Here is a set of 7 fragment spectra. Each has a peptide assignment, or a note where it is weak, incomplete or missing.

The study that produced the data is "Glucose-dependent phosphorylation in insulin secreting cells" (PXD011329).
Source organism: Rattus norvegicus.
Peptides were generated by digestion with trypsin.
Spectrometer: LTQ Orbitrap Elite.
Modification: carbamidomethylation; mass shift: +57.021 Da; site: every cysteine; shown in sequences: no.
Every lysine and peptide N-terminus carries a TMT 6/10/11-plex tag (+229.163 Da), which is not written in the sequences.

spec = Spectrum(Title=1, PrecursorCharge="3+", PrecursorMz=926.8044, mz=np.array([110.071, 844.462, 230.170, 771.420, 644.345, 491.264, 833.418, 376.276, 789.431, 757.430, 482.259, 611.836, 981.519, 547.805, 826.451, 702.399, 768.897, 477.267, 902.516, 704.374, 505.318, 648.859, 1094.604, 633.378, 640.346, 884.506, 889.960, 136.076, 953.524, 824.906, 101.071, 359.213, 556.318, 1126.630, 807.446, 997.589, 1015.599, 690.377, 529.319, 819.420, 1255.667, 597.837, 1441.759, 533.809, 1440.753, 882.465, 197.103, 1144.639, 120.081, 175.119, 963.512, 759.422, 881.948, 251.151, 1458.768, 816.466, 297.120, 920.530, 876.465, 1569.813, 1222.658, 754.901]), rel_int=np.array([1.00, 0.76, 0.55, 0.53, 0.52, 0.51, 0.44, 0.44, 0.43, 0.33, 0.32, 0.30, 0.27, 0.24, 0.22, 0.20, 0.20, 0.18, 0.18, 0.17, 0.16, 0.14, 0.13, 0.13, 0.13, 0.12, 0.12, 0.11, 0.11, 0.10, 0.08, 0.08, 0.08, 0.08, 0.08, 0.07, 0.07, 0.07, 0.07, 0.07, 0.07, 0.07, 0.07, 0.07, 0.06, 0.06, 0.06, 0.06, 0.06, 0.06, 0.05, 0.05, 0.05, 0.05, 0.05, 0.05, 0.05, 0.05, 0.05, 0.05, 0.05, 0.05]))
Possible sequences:
1) EGLDISHLQGQEELLSS(ph)QEK (confidence 95%)
Formula: C110[13C]8H195N28[15N]2O44P; Precursor mass error: +0.8 ppm; Share of listed intensity explained: 78%; Bonds covered: 16 of 19; Stretches of unproven order: G2-L3, L15-S17
Labelled peaks:
y1: 376.28
y2: 505.32
y3: 633.38
b1: 359.21
b3: 529.32
b4: 644.35
b5: 757.43
b6: 844.46
b7: 981.52
b7++: 491.26
b8: 1094.60
b8++: 547.81
b9: 1222.66
b9++: 611.84
b10++: 640.35
b11++: 704.37
b12++: 768.90
b13++: 833.42
b14++: 889.96
y4-H3PO4: 702.40
y5-H3PO4: 789.43
y6-H3PO4: 902.52
y7-H3PO4: 1015.60
y8-H3PO4: 1144.64
y11-H3PO4: 1458.77
b6-H2O: 826.45
b7-H2O: 963.51
b7-H2O++: 482.26
b13-NH3++: 824.91
a6: 816.47
a7: 953.52
int(HL): 251.15
immonium Q: 101.07
immonium H: 110.07
whole tag: 230.17

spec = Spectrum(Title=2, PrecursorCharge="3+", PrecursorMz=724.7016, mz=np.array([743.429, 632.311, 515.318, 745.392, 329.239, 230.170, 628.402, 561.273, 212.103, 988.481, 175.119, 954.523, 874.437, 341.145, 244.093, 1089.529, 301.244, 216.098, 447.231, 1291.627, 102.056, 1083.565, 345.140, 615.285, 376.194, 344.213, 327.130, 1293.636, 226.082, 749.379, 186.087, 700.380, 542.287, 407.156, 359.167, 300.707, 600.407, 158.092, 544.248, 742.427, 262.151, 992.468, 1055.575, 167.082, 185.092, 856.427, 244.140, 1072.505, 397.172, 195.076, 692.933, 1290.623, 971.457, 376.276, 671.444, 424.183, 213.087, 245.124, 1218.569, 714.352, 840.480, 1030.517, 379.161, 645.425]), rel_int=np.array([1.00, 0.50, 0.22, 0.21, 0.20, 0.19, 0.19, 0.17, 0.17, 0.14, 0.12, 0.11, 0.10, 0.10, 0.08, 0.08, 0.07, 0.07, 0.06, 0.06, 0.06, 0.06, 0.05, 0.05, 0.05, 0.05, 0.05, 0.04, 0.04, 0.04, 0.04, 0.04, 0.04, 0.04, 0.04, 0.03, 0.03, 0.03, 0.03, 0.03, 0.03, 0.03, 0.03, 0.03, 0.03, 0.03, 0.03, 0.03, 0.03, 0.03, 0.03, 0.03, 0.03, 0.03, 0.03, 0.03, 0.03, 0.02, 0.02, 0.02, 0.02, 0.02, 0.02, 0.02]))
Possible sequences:
1) VWLDPNETNEIANANSR (confidence 99%)
Formula: C90[13C]4H147N26[15N]O32; Precursor mass error: +0.9 ppm; Share of listed intensity explained: 87%; Bonds covered: 16 of 16; From protein: Large ribosomal subunit protein eL19 (Rpl19, P84100); Stretches of unproven order: none
Labelled peaks:
y1: 175.12
y2: 262.15
y3: 376.19
y4: 447.23
y5: 561.27
y6: 632.31
y7: 745.39
y8: 874.44
y9: 988.48
y10: 1089.53
y11: 1218.57
b1: 329.24
b2: 515.32
b3: 628.40
b4: 743.43
b5: 840.48
b6: 954.52
b7: 1083.57
y1-NH3: 158.09
y2-H2O: 244.14
y2-NH3: 245.12
y3-NH3: 359.17
y5-NH3: 544.25
y6-NH3: 615.29
y8-H2O: 856.43
y9-NH3: 971.46
y10-NH3: 1072.51
a1: 301.24
a3: 600.41
a7: 1055.58
int(DP-CO): 185.09
int(AN): 186.09
int(PN): 212.10
int(DP): 213.09
int(TN): 216.10
int(NE-H2O): 226.08
int(NE): 244.09
int(DPN): 327.13
int(PNE): 341.15
int(NET): 345.14
immonium E: 102.06
whole tag: 230.17

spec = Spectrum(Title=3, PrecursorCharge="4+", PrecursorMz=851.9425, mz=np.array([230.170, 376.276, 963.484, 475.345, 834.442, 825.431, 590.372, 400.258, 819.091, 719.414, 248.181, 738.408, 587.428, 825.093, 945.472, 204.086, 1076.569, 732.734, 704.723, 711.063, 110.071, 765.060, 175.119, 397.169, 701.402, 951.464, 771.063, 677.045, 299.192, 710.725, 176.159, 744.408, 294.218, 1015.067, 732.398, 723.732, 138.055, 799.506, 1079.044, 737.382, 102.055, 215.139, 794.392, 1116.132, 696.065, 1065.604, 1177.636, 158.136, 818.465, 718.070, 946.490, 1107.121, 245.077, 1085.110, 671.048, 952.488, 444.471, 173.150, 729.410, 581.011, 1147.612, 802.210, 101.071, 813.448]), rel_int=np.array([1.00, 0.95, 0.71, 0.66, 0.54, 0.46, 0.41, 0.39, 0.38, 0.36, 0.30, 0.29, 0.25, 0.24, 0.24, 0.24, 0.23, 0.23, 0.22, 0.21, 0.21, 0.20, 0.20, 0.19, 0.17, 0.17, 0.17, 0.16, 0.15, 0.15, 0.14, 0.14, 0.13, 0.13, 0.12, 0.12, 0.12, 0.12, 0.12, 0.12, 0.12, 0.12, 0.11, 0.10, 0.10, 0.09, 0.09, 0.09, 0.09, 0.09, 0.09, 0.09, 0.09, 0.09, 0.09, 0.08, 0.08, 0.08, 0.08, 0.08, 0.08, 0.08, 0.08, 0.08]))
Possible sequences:
1) KPDGVKES(ph)TESSNTTIEDEDVK (confidence 30%)
2) KPDGVKESTES(ph)SNTTIEDEDVK (confidence 25%)
3) KPDGVKESTESS(ph)NTTIEDEDVK (confidence 25%)
4) KPDGVKEST(ph)ESSNTTIEDEDVK (confidence 15%)
From protein: Isoform Delta 5 of Calcium/calmodulin-dependent protein kinase type II subunit delta (Camk2d, P15791-5)
Labelled peaks (best match):
y1: 376.28
y2: 475.35
y3: 590.37
y4: 719.41
y5: 834.44
y6: 963.48
y7: 1076.57
b1: 587.43
b1++: 294.22
b3: 799.51
b3++: 400.26
y4-H2O: 701.40
y6-H2O: 945.47
b13-H3PO4++: 1015.07
int(TI): 215.14
int(ED): 245.08
immonium E: 102.06
whole tag: 230.17

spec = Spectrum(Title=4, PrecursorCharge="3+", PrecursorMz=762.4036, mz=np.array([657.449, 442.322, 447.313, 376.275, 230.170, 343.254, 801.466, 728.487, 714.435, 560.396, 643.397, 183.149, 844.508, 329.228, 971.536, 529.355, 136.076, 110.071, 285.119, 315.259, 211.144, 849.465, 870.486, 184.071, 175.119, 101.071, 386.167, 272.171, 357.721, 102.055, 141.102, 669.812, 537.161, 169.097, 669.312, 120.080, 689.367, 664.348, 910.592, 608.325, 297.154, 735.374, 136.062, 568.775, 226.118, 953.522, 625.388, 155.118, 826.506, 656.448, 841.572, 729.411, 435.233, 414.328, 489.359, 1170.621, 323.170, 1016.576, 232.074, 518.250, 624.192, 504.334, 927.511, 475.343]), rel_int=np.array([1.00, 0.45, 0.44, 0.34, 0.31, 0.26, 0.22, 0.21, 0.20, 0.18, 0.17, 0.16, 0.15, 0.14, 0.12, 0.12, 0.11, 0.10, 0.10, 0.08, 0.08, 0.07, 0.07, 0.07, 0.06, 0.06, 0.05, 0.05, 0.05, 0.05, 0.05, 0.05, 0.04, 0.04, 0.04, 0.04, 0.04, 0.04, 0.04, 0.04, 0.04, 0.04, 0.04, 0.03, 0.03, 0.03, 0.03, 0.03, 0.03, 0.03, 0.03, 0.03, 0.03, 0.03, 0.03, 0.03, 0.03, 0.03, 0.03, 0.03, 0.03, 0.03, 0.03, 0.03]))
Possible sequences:
1) IVSNASS(ph)TTNCLAPLAK (confidence 70%)
2) IVSNASST(ph)TNCLAPLAK (confidence 15%)
3) IVSNASSTT(ph)NCLAPLAK (confidence 10%)
From protein: glyceraldehyde-3-phosphate dehydrogenase (phosphorylating) (A0ABK0L5J2)
Labelled peaks (best match):
y1: 376.28
y2: 447.31
y3: 560.40
y4: 657.45
y4++: 329.23
y5: 728.49
y6: 841.57
b1: 343.25
b2: 442.32
b3: 529.36
b4: 643.40
b5: 714.44
b6: 801.47
b4-H2O: 625.39
b7-H3PO4: 870.49
b8-H3PO4: 971.54
a1: 315.26
a2: 414.33
int(AP-CO): 141.10
int(AP): 169.10
int(PL-CO): 183.15
int(PL): 211.14
whole tag: 230.17

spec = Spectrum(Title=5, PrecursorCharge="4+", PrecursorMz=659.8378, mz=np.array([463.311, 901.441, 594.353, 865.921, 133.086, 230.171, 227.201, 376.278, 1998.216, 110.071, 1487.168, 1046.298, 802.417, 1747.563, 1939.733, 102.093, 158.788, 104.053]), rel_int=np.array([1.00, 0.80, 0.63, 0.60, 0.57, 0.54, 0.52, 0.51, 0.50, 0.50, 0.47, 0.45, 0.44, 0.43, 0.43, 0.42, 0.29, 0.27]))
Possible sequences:
1) VTGEADVEFATHEDAVAAMSK (confidence 90%)
Formula: C108[13C]8H184N26[15N]2O39S; Precursor mass error: +0.6 ppm; Share of listed intensity explained: 56%; Bonds covered: 6 of 20; From protein: Heterogeneous nuclear ribonucleoprotein H (Hnrnph1, Q8VHV7); Stretches of unproven order: V1-D6, V7-D14, V16-A18
Labelled peaks:
y1: 376.28
y2: 463.31
y3: 594.35
b6: 802.42
b14++: 865.92
b15++: 901.44
immonium M: 104.05
immonium H: 110.07
whole tag: 230.17

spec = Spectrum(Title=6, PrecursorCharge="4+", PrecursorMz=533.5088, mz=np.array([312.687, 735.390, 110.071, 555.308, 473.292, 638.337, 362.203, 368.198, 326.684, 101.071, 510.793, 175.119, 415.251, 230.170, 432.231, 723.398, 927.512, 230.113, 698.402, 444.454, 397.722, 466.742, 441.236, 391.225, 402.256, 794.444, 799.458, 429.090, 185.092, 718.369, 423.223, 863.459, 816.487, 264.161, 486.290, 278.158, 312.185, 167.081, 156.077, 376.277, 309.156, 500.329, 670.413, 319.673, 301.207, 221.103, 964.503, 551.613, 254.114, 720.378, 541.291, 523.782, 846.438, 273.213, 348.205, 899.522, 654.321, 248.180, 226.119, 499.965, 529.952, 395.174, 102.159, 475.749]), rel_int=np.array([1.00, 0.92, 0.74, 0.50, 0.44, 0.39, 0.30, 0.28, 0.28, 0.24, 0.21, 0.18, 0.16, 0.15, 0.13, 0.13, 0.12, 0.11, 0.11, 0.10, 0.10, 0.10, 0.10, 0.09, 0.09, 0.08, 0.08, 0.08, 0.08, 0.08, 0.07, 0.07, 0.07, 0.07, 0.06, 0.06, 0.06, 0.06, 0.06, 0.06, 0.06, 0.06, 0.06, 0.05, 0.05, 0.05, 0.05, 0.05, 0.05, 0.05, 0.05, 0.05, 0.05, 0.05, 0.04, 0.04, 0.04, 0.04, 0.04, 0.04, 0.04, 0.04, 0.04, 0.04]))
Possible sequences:
1) AGGAS(ph)PAASSTTQPPTQHR (confidence 99%)
Formula: C82[13C]4H141N27[15N]O33P; Precursor mass error: +0.1 ppm; Share of listed intensity explained: 50%; Bonds covered: 9 of 18; From protein: Interferon regulatory factor 2 binding protein 1 (Irf2bp1, D4AAZ8); Stretches of unproven order: S5-T11, T16-H18
Labelled peaks:
y1: 175.12
y4: 541.29
y5: 638.34
y5++: 319.67
y6: 735.39
y6++: 368.20
y7: 863.46
y7++: 432.23
y8: 964.50
b1: 301.21
b3: 415.25
b4: 486.29
y6-NH3: 718.37
y7-H2O++: 423.22
b5-H3PO4: 555.31
b7-H3PO4: 723.40
b8-H3PO4: 794.44
a1: 273.21
int(QP): 226.12
int(TQ): 230.11
immonium Q: 101.07
immonium H: 110.07
whole tag: 230.17

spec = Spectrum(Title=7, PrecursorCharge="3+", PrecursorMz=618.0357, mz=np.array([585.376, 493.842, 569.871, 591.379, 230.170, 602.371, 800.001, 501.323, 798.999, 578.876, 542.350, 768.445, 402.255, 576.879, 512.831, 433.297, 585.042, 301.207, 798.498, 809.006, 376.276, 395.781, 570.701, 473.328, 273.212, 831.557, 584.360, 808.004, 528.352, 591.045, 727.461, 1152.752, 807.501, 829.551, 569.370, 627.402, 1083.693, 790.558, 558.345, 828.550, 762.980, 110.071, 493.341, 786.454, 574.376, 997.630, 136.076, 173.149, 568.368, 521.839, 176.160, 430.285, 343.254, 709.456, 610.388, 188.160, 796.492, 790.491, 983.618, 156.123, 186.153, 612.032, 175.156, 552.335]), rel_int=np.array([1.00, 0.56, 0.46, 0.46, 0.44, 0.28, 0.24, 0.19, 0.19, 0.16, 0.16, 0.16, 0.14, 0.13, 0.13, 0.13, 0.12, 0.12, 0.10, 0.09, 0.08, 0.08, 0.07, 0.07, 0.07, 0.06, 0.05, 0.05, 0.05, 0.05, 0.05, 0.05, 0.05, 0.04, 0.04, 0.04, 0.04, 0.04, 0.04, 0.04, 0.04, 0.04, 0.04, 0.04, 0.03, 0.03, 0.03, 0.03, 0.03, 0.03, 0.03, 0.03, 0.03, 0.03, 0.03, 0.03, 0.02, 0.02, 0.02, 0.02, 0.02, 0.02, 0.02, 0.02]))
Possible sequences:
1) ATVTPS(ph)PVKGK (confidence 99%)
Formula: C72[13C]12H146N16[15N]3O24P; Precursor mass error: +0.7 ppm; Share of listed intensity explained: 54%; Bonds covered: 8 of 10; Stretches of unproven order: P5-S6, P7-V8
Labelled peaks:
y1: 376.28
y2: 433.30
y3: 790.56
y3++: 395.78
y5++: 493.84
b1: 301.21
b2: 402.26
b3: 501.32
b4: 602.37
y6-H3PO4++: 528.35
y7-H3PO4: 1152.75
y7-H3PO4++: 576.88
y8-H3PO4++: 627.40
y10-H3PO4++: 727.46
b4-H2O: 584.36
b6-H3PO4: 768.45
a1: 273.21
a3: 473.33
a4: 574.38
parent-H3PO4+++: 585.38
parent-H2O+++: 612.03
whole tag: 230.17